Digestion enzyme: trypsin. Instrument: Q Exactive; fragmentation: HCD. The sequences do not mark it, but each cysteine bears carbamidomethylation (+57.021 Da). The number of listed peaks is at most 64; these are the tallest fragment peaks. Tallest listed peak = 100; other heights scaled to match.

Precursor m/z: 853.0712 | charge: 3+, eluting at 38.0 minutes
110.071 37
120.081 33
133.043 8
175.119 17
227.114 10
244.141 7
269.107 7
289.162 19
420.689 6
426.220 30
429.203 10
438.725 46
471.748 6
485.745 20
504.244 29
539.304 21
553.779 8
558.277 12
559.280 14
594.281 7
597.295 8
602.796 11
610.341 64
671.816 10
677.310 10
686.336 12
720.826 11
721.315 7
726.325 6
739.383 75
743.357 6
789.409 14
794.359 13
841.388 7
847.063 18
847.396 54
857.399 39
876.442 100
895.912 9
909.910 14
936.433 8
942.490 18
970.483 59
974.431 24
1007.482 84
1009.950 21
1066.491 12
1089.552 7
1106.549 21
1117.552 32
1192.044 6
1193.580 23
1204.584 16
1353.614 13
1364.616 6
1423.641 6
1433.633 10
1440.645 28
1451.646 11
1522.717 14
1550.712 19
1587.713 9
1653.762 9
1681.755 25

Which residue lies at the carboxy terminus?
Arginine (R).

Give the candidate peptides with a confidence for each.
SRWQQGNIFSCSVMHEALHNR, high, 99%

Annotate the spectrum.
y(7) 876.442, y(8) 1007.482, y(6) 739.383, y(5) 610.341, b(8) 970.483, precursor-NH3+++ 847.396, y(7)++ 438.725, b(7) 857.399, Imm-H 110.071, Imm-F 120.081, b(9) 1117.552, y(3) 426.220, y(8)++ 504.244, y(12) 1440.645, b(14) 1681.755, b(16)++ 974.431, y(10) 1193.580, y(4) 539.304, b(17)++ 1009.950, y(9) 1106.549, b(8)++ 485.745, y(2) 289.162, b(13) 1550.712, precursor-H2O+++ 847.063, a(8) 942.490, y(1) 175.119, b(10) 1204.584, b(15)++ 909.910, b(9)++ 559.280, a(13) 1522.717, y(13)++ 794.359, y(11) 1353.614, b(5) 686.336, b(18)++ 1066.491, b(4) 558.277, b(12) 1451.646, y(12)++ 720.826, b(10)++ 602.796, b(12)-H2O 1433.633, b(2)-NH3 227.114, y(11)++ 677.310, b(7)++ 429.203, y(13) 1587.713, a(14) 1653.762, y(9)++ 553.779, Imm-C(cam) 133.043, y(16)++ 936.433, y(10)++ 597.295, a(9) 1089.552, b(2) 244.141, b(10)-NH3++ 594.281, int. MH 269.107, b(14)++ 841.388, b(6) 743.357, b(20)++ 1192.044, b(12)++ 726.325, b(11) 1364.616, b(7)-NH3++ 420.689